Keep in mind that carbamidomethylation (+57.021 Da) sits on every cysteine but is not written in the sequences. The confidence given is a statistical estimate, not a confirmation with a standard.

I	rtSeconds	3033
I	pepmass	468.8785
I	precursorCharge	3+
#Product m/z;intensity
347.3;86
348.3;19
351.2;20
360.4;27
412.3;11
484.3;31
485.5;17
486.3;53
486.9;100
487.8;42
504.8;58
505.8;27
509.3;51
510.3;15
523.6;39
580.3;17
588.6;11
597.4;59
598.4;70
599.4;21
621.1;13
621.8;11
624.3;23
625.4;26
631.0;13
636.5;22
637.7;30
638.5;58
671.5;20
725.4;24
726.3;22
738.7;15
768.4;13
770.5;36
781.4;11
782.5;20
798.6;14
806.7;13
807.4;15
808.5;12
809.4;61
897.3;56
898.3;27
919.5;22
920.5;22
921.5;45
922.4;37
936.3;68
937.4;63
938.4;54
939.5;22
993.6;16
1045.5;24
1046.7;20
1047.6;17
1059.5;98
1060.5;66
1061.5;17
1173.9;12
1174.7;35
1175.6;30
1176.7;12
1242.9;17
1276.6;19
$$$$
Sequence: M(ox)WGTDGQLHDTK
ID confidence: 99%
Chemical formula: C59H89N17O21S
Calculated mass: 1403.6140 Da
Precursor mass error: -0.2 ppm
Share of listed intensity explained: 29%
Measured neutral mass: 1403.614 Da
Stretches of unproven order: M1-W2, G3-T4
Ions assigned: c9 = 1059.5, z3 = 347.3, c7 = 809.4, z5 = 597.4, c11(2+) = 638.5, c4 = 509.3, c8 = 922.4, c10 = 1174.7, z4 = 484.3, z6 = 725.4, c5 = 624.3, c2 = 351.2, z7 = 782.5

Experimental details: Digested with trypsin. Spectra from LTQ Orbitrap Velos, fragmentation method ETD. Fragment tolerance: 0.5 m/z.